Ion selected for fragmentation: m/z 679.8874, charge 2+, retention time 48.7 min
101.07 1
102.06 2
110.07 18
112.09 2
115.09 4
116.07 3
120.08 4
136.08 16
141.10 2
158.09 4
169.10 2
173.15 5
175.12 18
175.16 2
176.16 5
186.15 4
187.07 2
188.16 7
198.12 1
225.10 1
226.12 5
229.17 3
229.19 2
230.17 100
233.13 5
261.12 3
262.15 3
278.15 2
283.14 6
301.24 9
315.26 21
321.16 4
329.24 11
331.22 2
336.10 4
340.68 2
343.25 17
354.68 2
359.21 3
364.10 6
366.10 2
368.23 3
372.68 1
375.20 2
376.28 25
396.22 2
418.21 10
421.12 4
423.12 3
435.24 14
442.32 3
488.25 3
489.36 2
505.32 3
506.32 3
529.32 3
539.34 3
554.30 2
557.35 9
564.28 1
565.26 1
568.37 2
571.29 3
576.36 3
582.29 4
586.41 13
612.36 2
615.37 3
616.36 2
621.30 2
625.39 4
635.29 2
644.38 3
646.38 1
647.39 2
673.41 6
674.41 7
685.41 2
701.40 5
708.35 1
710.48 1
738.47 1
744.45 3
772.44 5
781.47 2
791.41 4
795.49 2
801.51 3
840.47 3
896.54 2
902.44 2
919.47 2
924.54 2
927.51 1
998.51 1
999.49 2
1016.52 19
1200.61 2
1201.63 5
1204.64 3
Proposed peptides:
1) [TMT6plex]-LPQGLGEPYR | 99%
PTMs: a TMT 6/10/11-plex tag on the N-terminus
Elemental formula: C59[13C]4H100N15[15N]O17
Calculated monoisotopic mass: 1357.7557 Da
Intensity explained: 49%
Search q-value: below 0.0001
Species: Mus musculus
Order not shown by the fragments: P8-Y9
Identified fragments:
y1	175.12
y3	435.24
y4	564.28
y5	621.30
y7	791.41
y8	919.47
y9	1016.52
b1	343.25
b3	568.37
b4	625.39
b5	738.47
b6	795.49
b7	924.54
y1-NH3	158.09
y2-NH3	321.16
y3-NH3	418.21
y8-NH3	902.44
y9-H2O	998.51
y9-NH3	999.49
a1	315.26
a5	710.48
a7	896.54
PQG internal	283.14
PQGL internal	396.22
PQGLGE internal	582.29
immonium Q	101.07
immonium E	102.06
immonium R-NH3	112.09
immonium Y	136.08
tag ion	230.17
Further peaks fit a co-eluting peptide: [TMT6plex]-VLDSGAPIK[TMT6plex] (2+, m/z 679.43): y1 376.28, b2 442.32, y2 489.36, b3 557.35, y3 586.41, b4 644.38, b5 701.40, b6 772.44, y6 801.51

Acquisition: The sample is from Mus musculus. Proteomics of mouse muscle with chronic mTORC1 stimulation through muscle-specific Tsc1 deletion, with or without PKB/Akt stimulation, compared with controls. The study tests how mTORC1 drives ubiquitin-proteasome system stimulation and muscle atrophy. Experimental condition: material: skeletal muscle. Digest: trypsin. Instrument = Q Exactive HF.